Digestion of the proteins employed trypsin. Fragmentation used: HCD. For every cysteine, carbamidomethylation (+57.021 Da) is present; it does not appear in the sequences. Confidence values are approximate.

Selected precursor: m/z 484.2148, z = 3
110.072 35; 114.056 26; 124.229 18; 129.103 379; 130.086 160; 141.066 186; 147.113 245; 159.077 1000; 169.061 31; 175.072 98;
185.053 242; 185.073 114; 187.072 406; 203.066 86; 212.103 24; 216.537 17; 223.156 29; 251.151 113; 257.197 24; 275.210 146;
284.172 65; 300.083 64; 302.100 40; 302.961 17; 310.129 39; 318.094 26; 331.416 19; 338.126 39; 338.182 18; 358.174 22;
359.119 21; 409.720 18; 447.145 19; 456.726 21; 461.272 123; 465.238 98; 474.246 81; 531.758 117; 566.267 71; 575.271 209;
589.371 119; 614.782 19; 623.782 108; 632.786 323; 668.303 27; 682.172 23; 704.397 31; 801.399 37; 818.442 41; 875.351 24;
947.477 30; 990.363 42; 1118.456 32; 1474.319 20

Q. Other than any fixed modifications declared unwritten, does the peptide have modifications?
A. No modifications to list.

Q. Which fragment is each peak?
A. y1-18 (129.103); y1-17 (130.086); y1 (147.113); a2 (159.077); b2-18 (169.061); int(DS-28) (175.072); b2 (187.072); int(DS) (203.066); y2-18 (257.197); y2 (275.210); int(DSD-18) (300.083); b3 (302.100); int(DSD) (318.094); int(NDK) (358.174); int(DEN) (359.119); y7^2+ (409.720); y4 (461.272); y8-18^2+ (465.238); y8^2+ (474.246); y9^2+ (531.758); y10-18^2+ (566.267); y10^2+ (575.271); y5 (589.371); y11-18^2+ (623.782); y11^2+ (632.786); y12^2+ (668.303); y6 (704.397); y7-17 (801.399); y7 (818.442); y8 (947.477); b9 (990.363)

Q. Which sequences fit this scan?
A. DADSDENDKGEKK [firm]

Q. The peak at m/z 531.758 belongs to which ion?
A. Ion: y9^2+. m/z: 531.758. Corresponds to the last 9 residues (DENDKGEKK), charge 2+.

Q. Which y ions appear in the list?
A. y1, y2, y4, y5, y6, y7, y8, y9, y10, y11 and y12.

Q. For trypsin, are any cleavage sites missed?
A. missed=2; after K9 and K12.

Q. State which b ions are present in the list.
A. b2, b3 and b9.